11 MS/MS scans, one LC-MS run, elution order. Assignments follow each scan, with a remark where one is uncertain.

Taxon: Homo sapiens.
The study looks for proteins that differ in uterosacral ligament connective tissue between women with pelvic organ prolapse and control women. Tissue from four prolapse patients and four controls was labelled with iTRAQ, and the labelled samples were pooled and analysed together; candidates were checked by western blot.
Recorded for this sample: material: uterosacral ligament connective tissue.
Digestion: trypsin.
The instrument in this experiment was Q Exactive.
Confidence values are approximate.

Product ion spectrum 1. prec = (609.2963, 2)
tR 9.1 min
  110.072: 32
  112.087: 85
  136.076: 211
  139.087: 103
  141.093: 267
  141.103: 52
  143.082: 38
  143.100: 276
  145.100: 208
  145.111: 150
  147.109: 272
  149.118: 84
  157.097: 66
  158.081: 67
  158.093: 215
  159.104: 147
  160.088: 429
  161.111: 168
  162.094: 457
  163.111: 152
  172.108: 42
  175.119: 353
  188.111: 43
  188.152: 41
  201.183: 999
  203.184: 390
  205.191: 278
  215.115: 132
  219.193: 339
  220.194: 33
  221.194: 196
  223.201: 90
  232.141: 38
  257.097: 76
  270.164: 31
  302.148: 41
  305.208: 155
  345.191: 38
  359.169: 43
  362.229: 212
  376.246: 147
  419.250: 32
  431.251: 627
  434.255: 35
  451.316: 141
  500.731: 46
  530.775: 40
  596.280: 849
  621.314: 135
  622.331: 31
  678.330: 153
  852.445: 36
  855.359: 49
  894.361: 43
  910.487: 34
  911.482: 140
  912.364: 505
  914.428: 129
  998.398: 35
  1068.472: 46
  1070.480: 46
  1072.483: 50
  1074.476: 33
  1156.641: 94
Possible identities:
1) [iTRAQ8plex]-GGSDGYGSGR with an M+1 precursor (prob. 99%)
Assigned peaks: y1 = 175.119, y2 = 232.141, y6 = 596.280, y9 = 855.359, b1 = 362.229, b2 = 419.250, b4 = 621.314, b5 = 678.330, y1-NH3 = 158.093, y2-NH3 = 215.115, y3-NH3 = 302.148, y4-NH3 = 359.169, imm(R-NH3) = 112.087, imm(Y) = 136.076

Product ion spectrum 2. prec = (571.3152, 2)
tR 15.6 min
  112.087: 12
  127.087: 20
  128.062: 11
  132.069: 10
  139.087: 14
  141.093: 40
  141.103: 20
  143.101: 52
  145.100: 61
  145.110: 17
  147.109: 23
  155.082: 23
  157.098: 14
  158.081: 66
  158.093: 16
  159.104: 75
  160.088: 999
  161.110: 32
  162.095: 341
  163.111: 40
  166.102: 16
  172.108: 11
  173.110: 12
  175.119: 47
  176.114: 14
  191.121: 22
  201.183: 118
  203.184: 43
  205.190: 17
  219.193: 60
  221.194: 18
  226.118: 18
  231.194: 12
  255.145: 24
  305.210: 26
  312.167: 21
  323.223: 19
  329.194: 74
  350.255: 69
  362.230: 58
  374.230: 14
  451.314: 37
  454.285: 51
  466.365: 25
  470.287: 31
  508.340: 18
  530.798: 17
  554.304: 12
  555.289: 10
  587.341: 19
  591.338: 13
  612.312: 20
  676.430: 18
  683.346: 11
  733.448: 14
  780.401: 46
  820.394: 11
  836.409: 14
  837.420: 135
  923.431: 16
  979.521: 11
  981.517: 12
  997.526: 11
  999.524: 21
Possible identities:
1) [iTRAQ8plex]-GAPGP[Oxidation]P[Oxidation]GPR (prob. 40%)
Assigned peaks: y1 = 175.119, y3 = 329.194, y5 = 555.289, y6 = 612.312, y8 = 780.401, b1 = 362.230, b4 = 587.341, y1-NH3 = 158.093, y2-NH3 = 255.145, y3-NH3 = 312.167, imm(R-NH3) = 112.087

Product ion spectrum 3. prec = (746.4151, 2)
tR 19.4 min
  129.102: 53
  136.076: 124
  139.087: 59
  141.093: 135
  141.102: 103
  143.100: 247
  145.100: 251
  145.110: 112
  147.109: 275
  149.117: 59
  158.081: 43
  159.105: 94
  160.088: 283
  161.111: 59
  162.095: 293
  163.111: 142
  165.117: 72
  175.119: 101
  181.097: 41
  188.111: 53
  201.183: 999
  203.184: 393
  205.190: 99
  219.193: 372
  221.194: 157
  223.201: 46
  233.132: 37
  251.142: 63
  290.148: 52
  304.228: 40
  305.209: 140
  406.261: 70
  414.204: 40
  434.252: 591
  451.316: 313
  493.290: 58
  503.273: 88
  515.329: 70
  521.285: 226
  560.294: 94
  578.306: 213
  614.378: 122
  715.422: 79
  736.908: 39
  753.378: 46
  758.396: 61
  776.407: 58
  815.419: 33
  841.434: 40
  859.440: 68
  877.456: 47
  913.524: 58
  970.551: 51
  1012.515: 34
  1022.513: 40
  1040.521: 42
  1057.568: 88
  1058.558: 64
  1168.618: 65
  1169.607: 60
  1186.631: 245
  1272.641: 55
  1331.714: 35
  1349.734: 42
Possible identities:
1) [iTRAQ8plex]-ESGPTTYK[iTRAQ8plex] with an M+1 precursor (prob. 99%)
Assigned peaks: y1 = 451.316, y2 = 614.378, y3 = 715.422, y5 = 913.524, y6 = 970.551, y7 = 1057.568, b1 = 434.252, b2 = 521.285, b3 = 578.306, b5 = 776.407, b6 = 877.456, b7 = 1040.521, b2-H2O = 503.273, b3-H2O = 560.294, b5-H2O = 758.396, b6-H2O = 859.440, b7-H2O = 1022.513, a1 = 406.261, a2 = 493.290, a7 = 1012.515, precursor-H2O++ = 736.908, imm(Y) = 136.076, intact tag = 305.209

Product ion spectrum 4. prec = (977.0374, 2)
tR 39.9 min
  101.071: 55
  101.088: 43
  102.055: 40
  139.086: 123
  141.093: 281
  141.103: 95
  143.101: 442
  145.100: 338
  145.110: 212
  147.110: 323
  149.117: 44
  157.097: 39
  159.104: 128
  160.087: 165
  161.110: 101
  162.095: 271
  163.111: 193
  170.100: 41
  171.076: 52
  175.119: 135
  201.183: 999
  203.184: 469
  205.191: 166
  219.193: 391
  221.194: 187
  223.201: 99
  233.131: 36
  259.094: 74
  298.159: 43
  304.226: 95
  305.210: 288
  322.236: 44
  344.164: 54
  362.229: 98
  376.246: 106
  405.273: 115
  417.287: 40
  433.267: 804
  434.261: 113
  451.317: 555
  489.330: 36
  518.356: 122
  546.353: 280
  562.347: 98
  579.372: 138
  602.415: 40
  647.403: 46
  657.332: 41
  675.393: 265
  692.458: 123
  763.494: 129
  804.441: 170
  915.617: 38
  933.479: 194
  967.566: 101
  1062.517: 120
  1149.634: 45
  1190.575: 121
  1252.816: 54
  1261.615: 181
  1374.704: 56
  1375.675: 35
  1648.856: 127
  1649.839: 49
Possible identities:
1) [iTRAQ8plex]-QLEEEQ[Deamidated]QALQK[iTRAQ8plex] (prob. 95%)
2) [iTRAQ8plex]-QLEEEQQ[Deamidated]ALQK[iTRAQ8plex] (prob. 5%)
These differ only in where the modification sits.
Assigned peaks for the leading candidate: y1 = 451.317, y2 = 579.372, y3 = 692.458, y4 = 763.494, y7 = 1149.634, b1 = 433.267, b2 = 546.353, b3 = 675.393, b4 = 804.441, b5 = 933.479, b6 = 1062.517, b7 = 1190.575, b8 = 1261.615, b9 = 1374.704, y2-NH3 = 562.347, a1 = 405.273, a2 = 518.356, a3 = 647.403, imm(Q) = 101.071, imm(E) = 102.055, intact tag = 305.210

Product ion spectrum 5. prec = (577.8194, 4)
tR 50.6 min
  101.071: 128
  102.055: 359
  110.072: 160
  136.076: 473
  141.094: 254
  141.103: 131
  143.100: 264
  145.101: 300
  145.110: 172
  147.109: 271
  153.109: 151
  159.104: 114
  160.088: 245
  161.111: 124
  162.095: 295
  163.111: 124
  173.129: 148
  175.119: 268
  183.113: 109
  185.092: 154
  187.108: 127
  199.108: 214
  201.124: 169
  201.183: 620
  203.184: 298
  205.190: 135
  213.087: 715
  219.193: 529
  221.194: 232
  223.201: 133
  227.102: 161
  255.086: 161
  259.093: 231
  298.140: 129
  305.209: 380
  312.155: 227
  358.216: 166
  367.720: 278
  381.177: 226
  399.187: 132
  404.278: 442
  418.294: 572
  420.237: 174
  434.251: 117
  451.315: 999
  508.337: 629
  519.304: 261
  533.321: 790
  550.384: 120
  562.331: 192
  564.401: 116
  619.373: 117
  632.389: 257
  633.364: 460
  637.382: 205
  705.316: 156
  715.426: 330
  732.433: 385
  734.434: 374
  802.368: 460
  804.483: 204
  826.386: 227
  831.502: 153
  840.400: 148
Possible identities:
1) [iTRAQ8plex]-IDVTAPDVSIEEPEGK[iTRAQ8plex] with an M+1 precursor (prob. 99%)
Assigned peaks: y1 = 451.315, y2 = 508.337, y3 = 637.382, y4 = 734.434, y4++ = 367.720, b1 = 418.294, b2 = 533.321, b3 = 632.389, b5 = 804.483, y3-H2O = 619.373, b4-H2O = 715.426, PDV internal = 312.155, PDVS internal = 399.187, imm(E) = 102.055, intact tag = 305.209

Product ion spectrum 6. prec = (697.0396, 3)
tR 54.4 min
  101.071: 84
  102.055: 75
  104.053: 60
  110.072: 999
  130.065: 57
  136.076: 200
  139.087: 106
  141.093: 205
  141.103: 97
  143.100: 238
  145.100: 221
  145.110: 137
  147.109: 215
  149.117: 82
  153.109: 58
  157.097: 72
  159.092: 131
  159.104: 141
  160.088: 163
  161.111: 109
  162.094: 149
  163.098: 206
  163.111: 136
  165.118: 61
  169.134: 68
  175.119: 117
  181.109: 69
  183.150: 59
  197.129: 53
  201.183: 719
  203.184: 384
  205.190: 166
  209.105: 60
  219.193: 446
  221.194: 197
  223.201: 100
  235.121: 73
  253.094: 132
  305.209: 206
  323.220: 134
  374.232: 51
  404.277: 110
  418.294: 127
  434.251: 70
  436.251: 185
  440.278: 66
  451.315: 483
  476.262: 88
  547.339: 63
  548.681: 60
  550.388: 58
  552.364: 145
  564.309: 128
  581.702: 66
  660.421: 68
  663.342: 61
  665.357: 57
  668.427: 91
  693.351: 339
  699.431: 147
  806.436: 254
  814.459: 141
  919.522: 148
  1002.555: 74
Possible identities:
1) [iTRAQ8plex]-MQELLM[Oxidation]AHDFTK[iTRAQ8plex] with an M+1 precursor (prob. 99%)
Assigned peaks: y1 = 451.315, y2 = 552.364, y3 = 699.431, y4 = 814.459, y5++ = 476.262, b1 = 436.251, b2 = 564.309, b3 = 693.351, b4 = 806.436, b5 = 919.522, b6-CH4SO = 1002.555, a3 = 665.357, imm(Q) = 101.071, imm(E) = 102.055, imm(M) = 104.053, imm(H) = 110.072, intact tag = 305.209

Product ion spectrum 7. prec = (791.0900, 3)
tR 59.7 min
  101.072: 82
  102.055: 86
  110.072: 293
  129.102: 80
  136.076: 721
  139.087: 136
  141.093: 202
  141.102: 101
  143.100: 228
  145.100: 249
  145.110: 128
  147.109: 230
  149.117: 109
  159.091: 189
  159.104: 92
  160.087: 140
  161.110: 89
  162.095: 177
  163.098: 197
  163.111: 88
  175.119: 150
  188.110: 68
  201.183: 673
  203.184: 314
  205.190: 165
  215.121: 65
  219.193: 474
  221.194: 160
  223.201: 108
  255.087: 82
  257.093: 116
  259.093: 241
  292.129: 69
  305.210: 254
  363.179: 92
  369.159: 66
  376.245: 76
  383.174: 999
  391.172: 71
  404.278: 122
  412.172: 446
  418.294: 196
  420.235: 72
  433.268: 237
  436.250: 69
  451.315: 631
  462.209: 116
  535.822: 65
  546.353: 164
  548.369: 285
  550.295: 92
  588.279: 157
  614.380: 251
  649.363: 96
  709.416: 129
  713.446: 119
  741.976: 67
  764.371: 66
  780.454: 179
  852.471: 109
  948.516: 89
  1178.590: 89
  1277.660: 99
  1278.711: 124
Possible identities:
1) [iTRAQ8plex]-QLYAWDDGYQIVYK[iTRAQ8plex] with an M+1 precursor (prob. 98%)
Assigned peaks: y1 = 451.315, y2 = 614.380, y3 = 713.446, b1 = 433.268, b2 = 546.353, b3 = 709.416, b4 = 780.454, b5-H2O = 948.516, imm(Q) = 101.072, imm(Y) = 136.076, imm(W) = 159.091, intact tag = 305.210

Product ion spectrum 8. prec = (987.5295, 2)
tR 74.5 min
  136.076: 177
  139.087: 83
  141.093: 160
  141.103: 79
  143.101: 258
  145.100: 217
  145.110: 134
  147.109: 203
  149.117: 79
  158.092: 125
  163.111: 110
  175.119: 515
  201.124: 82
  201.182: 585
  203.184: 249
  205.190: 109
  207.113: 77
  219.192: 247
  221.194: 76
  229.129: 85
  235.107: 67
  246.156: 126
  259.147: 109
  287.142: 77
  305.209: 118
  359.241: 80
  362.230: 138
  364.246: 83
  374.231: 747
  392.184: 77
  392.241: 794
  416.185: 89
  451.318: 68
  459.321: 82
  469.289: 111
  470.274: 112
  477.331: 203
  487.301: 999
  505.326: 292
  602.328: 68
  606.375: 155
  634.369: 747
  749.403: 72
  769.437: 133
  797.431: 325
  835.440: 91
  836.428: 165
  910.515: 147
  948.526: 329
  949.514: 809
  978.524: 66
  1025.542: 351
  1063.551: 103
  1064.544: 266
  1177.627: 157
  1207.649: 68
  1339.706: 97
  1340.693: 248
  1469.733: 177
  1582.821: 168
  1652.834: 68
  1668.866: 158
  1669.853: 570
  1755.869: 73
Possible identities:
1) [iTRAQ8plex]-SLEYLDLSFN[Deamidated]QIAR (prob. 99%)
Assigned peaks: y1 = 175.119, y2 = 246.156, y3 = 359.241, y4 = 487.301, y5 = 602.328, y6 = 749.403, y7 = 836.428, y8 = 949.514, y9 = 1064.544, y10 = 1177.627, y11 = 1340.693, y12 = 1469.733, y13 = 1582.821, b1 = 392.241, b2 = 505.326, b3 = 634.369, b4 = 797.431, b5 = 910.515, b6 = 1025.542, y1-NH3 = 158.092, y2-NH3 = 229.129, y4-H2O = 469.289, y4-NH3 = 470.274, b8-H2O = 1207.649, a1 = 364.246, a2 = 477.331, a3 = 606.375, a4 = 769.437, precursor-H2O++ = 978.524, LS internal = 201.124, SF-CO internal = 207.113, SF internal = 235.107, YLD internal = 392.184, imm(Y) = 136.076

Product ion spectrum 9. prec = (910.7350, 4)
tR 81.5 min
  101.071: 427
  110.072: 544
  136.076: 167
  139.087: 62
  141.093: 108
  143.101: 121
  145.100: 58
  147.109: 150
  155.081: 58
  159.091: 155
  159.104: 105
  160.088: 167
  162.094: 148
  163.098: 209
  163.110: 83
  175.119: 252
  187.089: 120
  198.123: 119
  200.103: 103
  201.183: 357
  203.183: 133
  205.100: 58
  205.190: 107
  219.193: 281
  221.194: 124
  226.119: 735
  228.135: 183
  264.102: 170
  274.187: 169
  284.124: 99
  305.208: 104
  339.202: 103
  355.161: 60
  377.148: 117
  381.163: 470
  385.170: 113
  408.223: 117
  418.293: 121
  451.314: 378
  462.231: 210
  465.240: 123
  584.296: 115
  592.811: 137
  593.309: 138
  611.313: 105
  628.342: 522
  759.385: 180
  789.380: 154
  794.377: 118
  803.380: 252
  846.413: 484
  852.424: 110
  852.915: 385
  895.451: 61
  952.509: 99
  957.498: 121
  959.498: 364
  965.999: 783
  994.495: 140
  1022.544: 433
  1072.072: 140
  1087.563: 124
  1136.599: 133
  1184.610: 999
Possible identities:
1) [iTRAQ8plex]-C[Carbamidomethyl]TATNAAGTTQSHVLLLVQALPQISMPQEVR with an M+1 precursor (prob. 75%)
2) [iTRAQ8plex]-C[Carbamidomethyl]TATNAAGTTQSHVLLLVQ[Deamidated]ALPQISMPQEVR (prob. 20%)
A deamidated peptide is hard to tell from a heavier isotope of the unmodified one.
Assigned peaks for the leading candidate: y1 = 175.119, y2 = 274.187, y5 = 628.342, y6 = 759.385, y7 = 846.413, y8 = 959.498, y9 = 1087.563, y10 = 1184.610, y10++ = 592.811, b1 = 465.240, b5 = 852.424, b7 = 994.495, b13++ = 803.380, b14++ = 852.915, b16++ = 965.999, b17++ = 1022.544, b18++ = 1072.072, y5-NH3 = 611.313, y10-NH3++ = 584.296, b13-H2O++ = 794.377, b16-NH3++ = 957.498, PQ-CO internal = 198.123, QA internal = 200.103, PQ internal = 226.119, VQ internal = 228.135, LPQ internal = 339.202, PQE internal = 355.161, imm(Q) = 101.071, imm(H) = 110.072, y10++ isotope = 593.309

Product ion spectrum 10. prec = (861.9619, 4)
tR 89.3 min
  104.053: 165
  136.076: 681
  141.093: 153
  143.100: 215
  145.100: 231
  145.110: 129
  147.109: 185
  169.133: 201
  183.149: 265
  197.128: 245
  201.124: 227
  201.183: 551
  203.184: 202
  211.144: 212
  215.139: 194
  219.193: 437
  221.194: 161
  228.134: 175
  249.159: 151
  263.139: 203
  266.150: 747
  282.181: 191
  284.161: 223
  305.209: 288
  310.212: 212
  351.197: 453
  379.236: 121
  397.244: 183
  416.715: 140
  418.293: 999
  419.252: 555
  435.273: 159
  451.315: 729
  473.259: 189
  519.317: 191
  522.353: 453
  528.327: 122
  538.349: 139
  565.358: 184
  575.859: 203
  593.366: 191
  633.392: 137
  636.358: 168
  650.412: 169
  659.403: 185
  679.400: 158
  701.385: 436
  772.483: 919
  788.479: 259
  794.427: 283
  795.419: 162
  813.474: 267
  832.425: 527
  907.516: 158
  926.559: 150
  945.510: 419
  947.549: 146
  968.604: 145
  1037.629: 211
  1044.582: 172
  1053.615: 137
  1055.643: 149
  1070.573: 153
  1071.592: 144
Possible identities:
1) [iTRAQ8plex]-NPNAMLVNLEEPLASTYQDILYQAK[iTRAQ8plex] with an M+1 precursor (prob. 85%)
Assigned peaks: y1 = 451.315, y2 = 522.353, y3 = 650.412, y4 = 813.474, y5 = 926.559, b1 = 419.252, b4 = 701.385, b5 = 832.425, b6 = 945.510, b7 = 1044.582, PLA internal = 282.181, imm(M) = 104.053, imm(Y) = 136.076, intact tag = 305.209

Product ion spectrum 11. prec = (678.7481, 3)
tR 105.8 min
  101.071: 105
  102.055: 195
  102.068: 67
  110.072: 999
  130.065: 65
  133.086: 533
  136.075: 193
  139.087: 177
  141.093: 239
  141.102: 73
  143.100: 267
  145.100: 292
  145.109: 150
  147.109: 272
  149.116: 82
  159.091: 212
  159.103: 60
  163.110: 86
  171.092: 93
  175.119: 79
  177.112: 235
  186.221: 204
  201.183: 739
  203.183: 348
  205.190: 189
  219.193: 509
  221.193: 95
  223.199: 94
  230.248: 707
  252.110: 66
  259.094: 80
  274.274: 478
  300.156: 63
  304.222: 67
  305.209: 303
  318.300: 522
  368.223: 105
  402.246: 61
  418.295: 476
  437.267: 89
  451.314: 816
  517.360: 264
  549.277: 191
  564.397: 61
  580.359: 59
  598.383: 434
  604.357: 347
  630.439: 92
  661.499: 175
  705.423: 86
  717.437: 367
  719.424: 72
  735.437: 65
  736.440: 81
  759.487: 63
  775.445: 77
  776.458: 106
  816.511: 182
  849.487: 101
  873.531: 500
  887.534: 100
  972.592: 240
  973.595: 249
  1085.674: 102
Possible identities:
1) [iTRAQ8plex]-IGELVGVLVNHFK[iTRAQ8plex] with an M+1 precursor (prob. 99%)
Assigned peaks: y1 = 451.314, y2 = 598.383, y3 = 735.437, y3++ = 368.223, y4 = 849.487, b1 = 418.295, b3 = 604.357, b4 = 717.437, b5 = 816.511, b6 = 873.531, b7 = 972.592, b8 = 1085.674, GEL internal = 300.156, imm(E) = 102.055, imm(H) = 110.072, intact tag = 305.209, y3 isotope = 736.440, b7 isotope = 973.595